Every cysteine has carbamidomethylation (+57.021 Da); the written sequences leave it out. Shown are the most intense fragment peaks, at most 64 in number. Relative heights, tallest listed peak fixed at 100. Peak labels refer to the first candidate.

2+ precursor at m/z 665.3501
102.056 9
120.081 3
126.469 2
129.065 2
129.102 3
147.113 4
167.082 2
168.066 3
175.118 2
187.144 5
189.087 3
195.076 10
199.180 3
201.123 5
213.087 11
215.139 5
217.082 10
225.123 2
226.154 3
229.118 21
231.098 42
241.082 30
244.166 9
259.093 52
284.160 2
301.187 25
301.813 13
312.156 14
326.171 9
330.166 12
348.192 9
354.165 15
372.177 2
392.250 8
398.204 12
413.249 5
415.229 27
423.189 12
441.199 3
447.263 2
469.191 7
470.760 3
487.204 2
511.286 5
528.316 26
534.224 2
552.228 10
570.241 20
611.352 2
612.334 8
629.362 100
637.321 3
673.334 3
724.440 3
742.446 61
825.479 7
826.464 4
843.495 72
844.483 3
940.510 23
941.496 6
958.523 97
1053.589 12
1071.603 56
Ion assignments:
mz,ion
147.113,y1 +K
244.166,y2 +P
301.187,y3 +G
415.229,y4 +N
528.316,y5 +L
629.362,y6 +T
742.446,y7 +L
843.495,y8 +T
958.523,y9 +D
1071.603,y10 +L
259.093,b2 +EE
372.177,b3 +L
487.204,b4 +D
129.102,y1-H2O
226.154,y2-H2O
284.160,y3-NH3
398.204,y4-NH3
511.286,y5-NH3
611.352,y6-H2O
612.334,y6-NH3
724.440,y7-H2O
825.479,y8-H2O
826.464,y8-NH3
413.249,y8-H2O++
940.510,y9-H2O
941.496,y9-NH3
470.760,y9-H2O++
1053.589,y10-H2O
241.082,b2-H2O
354.165,b3-H2O
469.191,b4-H2O
570.241,b5-H2O
102.056,a1
231.098,a2
187.144,TL-CO internal
189.087,DT-CO internal
201.123,LD-CO internal
215.139,TL internal
217.082,DT internal
229.118,LD internal
312.156,LDT-H2O internal
330.166,LDT internal
Putative IDs:
1. EELDTLTLNGPK [99%]
Modifications: none
Precursor error: +2.5 ppm
Matched intensity: 88%
Cleavages seen: 10 of 11
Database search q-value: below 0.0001
Source protein: Pre-mRNA-splicing factor cef-1 (SMACR_07056, A0A8S8ZFW7)
Taxon: Sordaria macrospora
Observed mass: 1328.686 Da
Order not fixed by the main ion series: none

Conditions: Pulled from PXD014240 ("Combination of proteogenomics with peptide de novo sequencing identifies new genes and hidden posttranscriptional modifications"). Organism(s): Sordaria macrospora. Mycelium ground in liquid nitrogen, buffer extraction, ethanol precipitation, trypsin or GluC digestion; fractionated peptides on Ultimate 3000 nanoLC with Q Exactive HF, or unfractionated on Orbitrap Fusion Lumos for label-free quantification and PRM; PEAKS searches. Proteins were subjected to digestion with trypsin.